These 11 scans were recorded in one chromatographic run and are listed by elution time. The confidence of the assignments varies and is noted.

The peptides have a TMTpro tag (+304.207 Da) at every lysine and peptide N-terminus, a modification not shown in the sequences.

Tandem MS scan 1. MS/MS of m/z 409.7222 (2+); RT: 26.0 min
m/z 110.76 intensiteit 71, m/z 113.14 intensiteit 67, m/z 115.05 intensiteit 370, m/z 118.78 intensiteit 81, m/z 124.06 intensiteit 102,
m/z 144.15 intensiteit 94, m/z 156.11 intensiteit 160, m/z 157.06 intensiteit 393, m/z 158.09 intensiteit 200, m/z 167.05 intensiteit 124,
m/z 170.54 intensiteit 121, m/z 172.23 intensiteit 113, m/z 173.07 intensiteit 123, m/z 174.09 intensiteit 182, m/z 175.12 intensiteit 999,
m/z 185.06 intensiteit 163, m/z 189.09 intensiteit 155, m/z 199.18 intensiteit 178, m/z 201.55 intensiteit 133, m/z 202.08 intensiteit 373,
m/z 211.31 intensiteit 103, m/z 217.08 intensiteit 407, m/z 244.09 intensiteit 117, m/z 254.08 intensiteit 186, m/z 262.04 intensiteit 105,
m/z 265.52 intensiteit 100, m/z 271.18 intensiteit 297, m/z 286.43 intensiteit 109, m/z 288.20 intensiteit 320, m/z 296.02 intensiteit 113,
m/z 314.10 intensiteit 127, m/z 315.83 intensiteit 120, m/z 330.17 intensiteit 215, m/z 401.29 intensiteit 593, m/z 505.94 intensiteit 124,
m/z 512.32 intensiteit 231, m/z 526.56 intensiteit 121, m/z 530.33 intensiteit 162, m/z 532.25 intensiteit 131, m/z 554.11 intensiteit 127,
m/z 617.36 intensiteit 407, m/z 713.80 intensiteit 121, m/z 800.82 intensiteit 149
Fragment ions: none
Ranked matches: unidentified
Precursor neutral mass: 817.430 Da

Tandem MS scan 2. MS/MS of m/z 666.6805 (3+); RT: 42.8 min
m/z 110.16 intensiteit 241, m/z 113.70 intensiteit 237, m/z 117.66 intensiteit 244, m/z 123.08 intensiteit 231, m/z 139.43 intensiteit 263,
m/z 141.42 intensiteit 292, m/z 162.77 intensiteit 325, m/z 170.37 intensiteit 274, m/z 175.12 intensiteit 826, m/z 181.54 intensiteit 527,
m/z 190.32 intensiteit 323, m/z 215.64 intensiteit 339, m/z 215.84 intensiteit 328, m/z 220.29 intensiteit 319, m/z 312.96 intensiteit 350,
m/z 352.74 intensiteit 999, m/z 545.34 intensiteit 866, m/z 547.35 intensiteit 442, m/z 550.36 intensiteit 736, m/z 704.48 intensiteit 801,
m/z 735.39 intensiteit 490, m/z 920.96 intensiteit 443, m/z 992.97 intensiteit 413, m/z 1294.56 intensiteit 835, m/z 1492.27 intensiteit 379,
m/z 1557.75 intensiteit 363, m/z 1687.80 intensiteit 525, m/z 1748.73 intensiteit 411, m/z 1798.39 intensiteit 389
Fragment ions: y1 at 175.12; y3 at 704.48; y3++ at 352.74; b4 at 735.39; b9 at 1294.56
Ranked matches:
#1 TAEEEDEADPKR - 45%
Precursor neutral mass: 1997.020 Da

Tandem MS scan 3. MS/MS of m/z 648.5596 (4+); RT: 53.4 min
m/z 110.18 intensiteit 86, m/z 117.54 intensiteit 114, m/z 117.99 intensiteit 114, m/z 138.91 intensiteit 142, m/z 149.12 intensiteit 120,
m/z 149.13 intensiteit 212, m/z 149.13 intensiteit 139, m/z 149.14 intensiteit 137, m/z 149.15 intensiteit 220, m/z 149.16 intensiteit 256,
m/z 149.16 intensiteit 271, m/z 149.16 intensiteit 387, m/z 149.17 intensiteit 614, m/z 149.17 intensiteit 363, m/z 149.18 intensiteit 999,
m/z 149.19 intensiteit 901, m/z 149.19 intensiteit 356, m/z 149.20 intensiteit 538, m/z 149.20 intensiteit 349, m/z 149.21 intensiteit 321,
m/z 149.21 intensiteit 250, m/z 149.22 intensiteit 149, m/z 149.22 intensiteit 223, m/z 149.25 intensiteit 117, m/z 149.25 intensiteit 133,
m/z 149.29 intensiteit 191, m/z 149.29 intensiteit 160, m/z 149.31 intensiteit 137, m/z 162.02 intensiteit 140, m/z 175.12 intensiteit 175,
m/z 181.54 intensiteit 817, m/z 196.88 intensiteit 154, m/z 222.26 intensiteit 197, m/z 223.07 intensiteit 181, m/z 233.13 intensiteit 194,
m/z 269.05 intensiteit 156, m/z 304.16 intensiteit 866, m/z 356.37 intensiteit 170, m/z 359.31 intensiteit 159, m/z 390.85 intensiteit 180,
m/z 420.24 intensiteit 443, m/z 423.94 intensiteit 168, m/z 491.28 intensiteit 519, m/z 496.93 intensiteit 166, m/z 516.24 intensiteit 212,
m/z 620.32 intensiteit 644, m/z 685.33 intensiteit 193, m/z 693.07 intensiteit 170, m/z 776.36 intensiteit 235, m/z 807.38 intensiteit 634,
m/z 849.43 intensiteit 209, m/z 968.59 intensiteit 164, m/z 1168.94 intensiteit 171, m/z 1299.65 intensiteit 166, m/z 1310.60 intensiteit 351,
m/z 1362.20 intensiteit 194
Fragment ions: y1 at 175.12; y2 at 304.16; y4 at 516.24; y6 at 776.36; y13++ at 807.38; b1 at 420.24; b2 at 491.28; b3 at 620.32; b5 at 849.43; y11-H2O++ at 685.33
Ranked matches:
#1 DAEQTEPEQREPTPYPDER - 95%
Protein match: Microtubule-associated protein 1A (Map1a, Q9QYR6) | Precursor neutral mass: 2590.209 Da

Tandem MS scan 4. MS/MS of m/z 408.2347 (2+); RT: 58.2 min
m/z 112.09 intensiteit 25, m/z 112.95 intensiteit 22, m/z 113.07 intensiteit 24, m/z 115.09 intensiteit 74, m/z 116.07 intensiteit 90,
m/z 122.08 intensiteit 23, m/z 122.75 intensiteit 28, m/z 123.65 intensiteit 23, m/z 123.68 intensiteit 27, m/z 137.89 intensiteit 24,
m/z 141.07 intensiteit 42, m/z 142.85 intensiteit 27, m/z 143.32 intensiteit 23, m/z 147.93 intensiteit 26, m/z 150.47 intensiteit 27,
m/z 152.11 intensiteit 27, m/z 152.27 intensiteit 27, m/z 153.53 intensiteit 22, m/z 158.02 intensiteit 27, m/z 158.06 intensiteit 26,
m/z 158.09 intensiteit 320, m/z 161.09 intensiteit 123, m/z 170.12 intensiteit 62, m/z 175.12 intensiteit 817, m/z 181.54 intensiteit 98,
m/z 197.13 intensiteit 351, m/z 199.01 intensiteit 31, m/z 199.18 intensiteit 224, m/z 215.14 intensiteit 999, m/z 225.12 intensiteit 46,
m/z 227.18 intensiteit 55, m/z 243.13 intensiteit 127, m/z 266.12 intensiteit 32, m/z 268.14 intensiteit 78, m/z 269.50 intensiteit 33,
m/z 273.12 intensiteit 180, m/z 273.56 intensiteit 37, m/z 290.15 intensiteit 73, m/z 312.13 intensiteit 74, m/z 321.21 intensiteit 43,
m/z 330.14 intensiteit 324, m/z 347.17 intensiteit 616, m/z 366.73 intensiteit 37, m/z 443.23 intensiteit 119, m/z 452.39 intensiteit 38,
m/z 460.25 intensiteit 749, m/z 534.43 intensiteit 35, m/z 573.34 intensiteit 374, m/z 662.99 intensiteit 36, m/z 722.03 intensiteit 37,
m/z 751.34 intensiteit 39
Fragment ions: none
Ranked matches: no peptide assigned
Precursor neutral mass: 814.455 Da

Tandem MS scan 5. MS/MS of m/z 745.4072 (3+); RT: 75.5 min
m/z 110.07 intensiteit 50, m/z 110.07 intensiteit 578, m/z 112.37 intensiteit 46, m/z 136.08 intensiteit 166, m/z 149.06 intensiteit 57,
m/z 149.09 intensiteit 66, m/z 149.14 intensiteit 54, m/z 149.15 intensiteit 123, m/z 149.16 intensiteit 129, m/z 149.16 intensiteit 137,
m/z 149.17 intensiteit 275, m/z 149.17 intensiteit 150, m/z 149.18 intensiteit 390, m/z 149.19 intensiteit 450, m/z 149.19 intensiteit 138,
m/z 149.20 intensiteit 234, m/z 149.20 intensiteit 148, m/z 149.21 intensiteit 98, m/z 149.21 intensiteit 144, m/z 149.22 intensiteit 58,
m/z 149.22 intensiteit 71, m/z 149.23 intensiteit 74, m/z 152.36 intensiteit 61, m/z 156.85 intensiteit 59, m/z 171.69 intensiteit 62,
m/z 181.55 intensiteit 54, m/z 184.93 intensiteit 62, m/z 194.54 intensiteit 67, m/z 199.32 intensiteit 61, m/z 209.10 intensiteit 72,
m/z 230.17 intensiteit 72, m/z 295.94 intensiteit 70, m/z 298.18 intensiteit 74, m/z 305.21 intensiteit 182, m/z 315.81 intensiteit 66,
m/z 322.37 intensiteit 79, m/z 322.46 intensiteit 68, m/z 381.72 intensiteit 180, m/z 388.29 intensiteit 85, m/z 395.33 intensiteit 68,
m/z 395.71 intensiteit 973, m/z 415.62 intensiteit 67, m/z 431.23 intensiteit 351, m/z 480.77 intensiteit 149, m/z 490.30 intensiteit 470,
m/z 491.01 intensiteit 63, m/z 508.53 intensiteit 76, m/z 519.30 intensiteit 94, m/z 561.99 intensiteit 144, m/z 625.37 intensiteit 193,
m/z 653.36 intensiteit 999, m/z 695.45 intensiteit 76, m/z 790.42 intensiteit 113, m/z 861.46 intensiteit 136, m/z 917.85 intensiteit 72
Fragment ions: b2 at 490.30; b3 at 653.36; b4 at 790.42; b4++ at 395.71; b5 at 861.46; b5++ at 431.23; b6++ at 480.77; a3 at 625.37; HA internal at 209.10; VYK internal at 695.45; immonium H at 110.07; immonium Y at 136.08; whole tag at 305.21
Ranked matches:
#1 NAYHAVYKQSVTSSA - 50%
Precursor neutral mass: 2233.200 Da

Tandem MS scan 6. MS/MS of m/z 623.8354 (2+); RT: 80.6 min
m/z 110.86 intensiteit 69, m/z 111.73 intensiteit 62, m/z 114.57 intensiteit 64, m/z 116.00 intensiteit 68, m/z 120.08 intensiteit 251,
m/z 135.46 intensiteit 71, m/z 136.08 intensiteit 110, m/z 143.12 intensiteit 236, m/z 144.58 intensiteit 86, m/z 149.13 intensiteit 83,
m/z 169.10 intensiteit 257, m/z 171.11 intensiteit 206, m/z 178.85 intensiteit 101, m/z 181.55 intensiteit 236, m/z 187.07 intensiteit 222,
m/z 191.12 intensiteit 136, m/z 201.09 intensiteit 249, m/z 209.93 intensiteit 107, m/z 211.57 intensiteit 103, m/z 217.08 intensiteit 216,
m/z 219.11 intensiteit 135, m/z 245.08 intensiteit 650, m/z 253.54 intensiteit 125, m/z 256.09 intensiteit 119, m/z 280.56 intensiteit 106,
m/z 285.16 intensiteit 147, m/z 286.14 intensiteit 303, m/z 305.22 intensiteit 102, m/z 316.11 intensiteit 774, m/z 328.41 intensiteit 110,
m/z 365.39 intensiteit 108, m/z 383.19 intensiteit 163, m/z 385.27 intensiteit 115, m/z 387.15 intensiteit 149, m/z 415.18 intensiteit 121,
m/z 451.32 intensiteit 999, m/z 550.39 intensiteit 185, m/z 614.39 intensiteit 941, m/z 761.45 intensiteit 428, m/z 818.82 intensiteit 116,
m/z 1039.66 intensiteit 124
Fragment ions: none
Ranked matches: not identified
Precursor neutral mass: 1245.656 Da

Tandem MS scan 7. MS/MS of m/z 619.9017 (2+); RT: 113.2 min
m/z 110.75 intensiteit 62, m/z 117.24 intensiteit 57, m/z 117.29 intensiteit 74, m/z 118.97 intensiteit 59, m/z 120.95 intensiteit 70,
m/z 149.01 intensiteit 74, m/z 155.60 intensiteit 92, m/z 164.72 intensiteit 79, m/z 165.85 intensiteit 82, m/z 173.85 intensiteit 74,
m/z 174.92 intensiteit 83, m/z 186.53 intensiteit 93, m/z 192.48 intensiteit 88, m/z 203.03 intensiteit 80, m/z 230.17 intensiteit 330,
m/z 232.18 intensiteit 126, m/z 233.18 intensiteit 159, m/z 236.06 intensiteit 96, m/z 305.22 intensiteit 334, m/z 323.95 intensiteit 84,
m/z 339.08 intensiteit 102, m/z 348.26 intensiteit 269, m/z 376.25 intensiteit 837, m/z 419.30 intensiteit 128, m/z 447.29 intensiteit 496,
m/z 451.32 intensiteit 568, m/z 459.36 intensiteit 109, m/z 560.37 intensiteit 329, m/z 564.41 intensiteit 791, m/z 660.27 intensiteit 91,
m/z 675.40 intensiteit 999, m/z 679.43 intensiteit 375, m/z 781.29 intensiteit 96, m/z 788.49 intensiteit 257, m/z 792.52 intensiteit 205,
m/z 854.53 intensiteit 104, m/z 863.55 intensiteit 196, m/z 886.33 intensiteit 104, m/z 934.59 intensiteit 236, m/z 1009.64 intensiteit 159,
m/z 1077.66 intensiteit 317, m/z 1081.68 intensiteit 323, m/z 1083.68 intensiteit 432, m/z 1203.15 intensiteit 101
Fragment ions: none
Ranked matches: no reliable match
Precursor neutral mass: 1237.789 Da

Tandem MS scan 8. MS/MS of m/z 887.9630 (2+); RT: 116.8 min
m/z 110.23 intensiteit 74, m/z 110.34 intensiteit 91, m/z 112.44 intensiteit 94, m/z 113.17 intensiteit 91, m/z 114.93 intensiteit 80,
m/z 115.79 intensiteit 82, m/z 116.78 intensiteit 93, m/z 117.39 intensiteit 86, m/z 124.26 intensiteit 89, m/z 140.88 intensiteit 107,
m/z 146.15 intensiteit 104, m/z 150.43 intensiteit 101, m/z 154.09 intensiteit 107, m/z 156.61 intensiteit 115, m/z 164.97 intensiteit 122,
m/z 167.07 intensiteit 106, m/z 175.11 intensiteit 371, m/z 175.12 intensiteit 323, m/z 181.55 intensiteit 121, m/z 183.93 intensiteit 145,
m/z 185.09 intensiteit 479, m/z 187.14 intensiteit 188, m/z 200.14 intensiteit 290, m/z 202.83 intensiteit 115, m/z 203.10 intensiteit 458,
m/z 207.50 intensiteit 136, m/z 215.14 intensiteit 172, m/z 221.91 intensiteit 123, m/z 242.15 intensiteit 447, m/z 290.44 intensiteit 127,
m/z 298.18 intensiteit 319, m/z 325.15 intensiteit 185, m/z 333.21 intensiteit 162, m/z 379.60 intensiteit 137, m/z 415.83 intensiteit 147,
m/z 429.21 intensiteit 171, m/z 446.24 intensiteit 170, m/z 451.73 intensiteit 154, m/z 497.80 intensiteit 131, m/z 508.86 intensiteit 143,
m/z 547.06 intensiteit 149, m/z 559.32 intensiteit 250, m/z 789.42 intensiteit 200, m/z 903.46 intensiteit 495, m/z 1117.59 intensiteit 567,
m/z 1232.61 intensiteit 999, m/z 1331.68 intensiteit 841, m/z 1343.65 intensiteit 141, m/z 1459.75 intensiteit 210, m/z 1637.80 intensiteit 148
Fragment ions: none
Ranked matches: unidentified
Precursor neutral mass: 1773.911 Da

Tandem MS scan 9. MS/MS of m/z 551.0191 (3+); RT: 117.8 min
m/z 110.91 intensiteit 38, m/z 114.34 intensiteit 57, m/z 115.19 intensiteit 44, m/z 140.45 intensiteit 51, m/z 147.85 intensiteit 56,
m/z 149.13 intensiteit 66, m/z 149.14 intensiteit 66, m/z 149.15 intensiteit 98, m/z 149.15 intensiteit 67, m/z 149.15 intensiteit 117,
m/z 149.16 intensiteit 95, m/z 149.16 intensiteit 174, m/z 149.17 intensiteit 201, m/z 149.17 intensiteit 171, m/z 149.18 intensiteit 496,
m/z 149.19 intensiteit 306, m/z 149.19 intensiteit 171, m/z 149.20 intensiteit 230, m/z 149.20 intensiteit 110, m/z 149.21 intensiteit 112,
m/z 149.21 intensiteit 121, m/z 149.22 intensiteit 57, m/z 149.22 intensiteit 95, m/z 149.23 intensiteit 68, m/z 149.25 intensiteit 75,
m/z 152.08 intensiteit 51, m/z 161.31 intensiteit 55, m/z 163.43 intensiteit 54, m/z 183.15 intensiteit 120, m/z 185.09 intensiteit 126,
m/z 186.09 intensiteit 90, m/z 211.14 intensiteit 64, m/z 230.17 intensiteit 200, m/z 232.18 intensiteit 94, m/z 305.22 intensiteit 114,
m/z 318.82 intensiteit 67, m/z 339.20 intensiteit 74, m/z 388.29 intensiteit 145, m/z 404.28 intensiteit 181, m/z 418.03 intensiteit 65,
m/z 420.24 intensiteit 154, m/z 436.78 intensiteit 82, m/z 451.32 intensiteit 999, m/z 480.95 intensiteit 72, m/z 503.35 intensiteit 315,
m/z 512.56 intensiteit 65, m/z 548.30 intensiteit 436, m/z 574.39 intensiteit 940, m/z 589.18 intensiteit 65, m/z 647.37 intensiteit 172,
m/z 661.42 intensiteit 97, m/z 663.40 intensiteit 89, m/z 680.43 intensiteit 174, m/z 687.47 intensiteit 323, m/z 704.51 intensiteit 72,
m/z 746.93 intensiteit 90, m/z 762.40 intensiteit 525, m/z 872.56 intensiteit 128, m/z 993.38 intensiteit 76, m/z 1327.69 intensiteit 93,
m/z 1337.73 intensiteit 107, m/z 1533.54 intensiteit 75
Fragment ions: y1 at 451.32; y3 at 680.43; b1 at 404.28; b2 at 503.35; b3 at 574.39; b4 at 687.47; b6 at 872.56; y3-NH3 at 663.40; whole tag at 305.22
Ranked matches:
#1 VVAIQGVQTK - 90%
Protein match: Fibroblast growth factor 13 (Fgf13, P70377) | Precursor neutral mass: 1650.035 Da

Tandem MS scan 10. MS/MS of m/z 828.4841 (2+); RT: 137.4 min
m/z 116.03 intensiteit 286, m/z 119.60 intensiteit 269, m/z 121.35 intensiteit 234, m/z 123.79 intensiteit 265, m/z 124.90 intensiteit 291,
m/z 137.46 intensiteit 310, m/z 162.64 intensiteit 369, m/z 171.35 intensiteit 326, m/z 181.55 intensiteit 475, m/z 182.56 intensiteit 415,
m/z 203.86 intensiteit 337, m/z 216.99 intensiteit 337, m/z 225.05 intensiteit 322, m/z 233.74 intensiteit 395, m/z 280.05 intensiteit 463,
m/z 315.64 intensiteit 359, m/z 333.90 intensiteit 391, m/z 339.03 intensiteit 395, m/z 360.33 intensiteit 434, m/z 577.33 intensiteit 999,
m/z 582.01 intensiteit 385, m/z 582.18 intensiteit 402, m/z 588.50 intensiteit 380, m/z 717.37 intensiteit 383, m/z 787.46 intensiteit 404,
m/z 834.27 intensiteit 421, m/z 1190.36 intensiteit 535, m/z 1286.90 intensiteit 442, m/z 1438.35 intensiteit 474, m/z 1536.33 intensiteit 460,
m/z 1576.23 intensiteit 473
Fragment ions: b3 at 577.33; b5 at 787.46
Ranked matches:
#1 ASNPLAAEFK - 30%
Precursor neutral mass: 1654.954 Da

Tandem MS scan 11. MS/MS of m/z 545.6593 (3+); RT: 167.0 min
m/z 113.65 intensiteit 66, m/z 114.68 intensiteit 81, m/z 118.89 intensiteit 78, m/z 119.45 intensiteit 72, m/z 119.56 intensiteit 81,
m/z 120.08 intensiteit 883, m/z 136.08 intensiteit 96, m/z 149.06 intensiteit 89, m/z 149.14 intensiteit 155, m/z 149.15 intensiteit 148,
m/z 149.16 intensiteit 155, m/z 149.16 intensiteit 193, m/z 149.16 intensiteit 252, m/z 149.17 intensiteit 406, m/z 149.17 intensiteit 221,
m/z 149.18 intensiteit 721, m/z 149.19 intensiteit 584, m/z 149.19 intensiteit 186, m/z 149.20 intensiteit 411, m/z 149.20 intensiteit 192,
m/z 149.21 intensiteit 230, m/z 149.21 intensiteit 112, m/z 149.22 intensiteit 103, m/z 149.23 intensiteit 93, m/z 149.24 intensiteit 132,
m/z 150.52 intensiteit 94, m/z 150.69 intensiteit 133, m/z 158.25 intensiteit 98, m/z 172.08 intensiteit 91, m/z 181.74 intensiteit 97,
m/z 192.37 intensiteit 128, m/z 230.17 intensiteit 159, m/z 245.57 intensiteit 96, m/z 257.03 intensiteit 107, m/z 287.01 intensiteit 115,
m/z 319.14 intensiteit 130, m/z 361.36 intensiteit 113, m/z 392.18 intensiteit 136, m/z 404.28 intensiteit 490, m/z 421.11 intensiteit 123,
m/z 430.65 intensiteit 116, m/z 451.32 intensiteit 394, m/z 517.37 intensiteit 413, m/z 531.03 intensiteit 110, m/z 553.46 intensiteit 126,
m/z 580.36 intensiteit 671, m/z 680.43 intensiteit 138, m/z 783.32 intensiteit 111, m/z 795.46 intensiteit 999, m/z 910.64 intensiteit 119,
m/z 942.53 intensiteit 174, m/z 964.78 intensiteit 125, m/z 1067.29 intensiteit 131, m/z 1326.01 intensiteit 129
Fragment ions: y1 at 451.32; y2 at 580.36; b1 at 404.28; b2 at 517.37; b3 at 680.43; b4 at 795.46; b5 at 942.53; IYD internal at 392.18; immonium F at 120.08; immonium Y at 136.08
Ranked matches:
#1 VIYDFIEK - 95%
Protein match: Actin nucleation-promoting factor WASL (Wasl, Q91YD9) | Precursor neutral mass: 1633.956 Da

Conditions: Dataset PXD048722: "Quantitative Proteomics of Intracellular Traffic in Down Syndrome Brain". Sampled organism(s): Mus musculus. Experimental condition: strain: Ts65Dn x B6C3F1 offspring; material: cerebral cortex synaptic fraction; extract: Triton-insoluble synaptic fraction. Protease: trypsin. Run on Orbitrap Fusion.